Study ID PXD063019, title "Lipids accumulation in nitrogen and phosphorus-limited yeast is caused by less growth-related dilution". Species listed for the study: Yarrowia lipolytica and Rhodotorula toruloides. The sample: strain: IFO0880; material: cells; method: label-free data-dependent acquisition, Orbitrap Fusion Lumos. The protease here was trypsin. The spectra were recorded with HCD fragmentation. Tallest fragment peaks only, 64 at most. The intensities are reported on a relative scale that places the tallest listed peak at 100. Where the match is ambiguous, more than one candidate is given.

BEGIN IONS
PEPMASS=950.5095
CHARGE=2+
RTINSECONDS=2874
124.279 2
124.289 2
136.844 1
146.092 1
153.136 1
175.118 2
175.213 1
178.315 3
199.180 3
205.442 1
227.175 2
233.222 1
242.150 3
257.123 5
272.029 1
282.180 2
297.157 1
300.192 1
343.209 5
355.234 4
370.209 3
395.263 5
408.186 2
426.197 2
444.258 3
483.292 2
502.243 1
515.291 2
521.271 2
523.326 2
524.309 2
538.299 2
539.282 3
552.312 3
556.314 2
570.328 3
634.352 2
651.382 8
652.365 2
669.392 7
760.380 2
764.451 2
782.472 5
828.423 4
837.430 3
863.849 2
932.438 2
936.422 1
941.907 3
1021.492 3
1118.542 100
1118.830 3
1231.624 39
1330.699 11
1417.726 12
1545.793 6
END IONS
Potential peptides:
* ILQQSVLPSSSSSAATPAR [99%]
PTMs: none
Formula: C80H138N24O29
Monoisotopic mass: 1899.0062 Da
Mass error: -0.9 ppm
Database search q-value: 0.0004
Stretches of unproven order: S9-A14, P17-A18
Fragment matches: 175.118 [y1+], 199.180 [a2+], 227.175 [b2+], 242.150 [int. LQ], 257.123 [int. QQ], 282.180 [int. SVL-H2O], 300.192 [int. SVL], 343.209 [y3+], 355.234 [b3+], 370.209 [int. LQQ], 444.258 [y4+], 483.292 [b4+], 502.243 [y11-H2O++], 515.291 [y5+], 552.312 [b5-H2O+], 570.328 [b5+], 651.382 [b6-H2O+], 652.365 [b6-NH3+], 669.392 [b6+], 782.472 [b7+], 828.423 [y17-H2O++], 837.430 [y17++], 1021.492 [y11+], 1118.542 [y12+], 1231.624 [y13+], 1330.699 [y14+], 1417.726 [y15+], 1545.793 [y16+]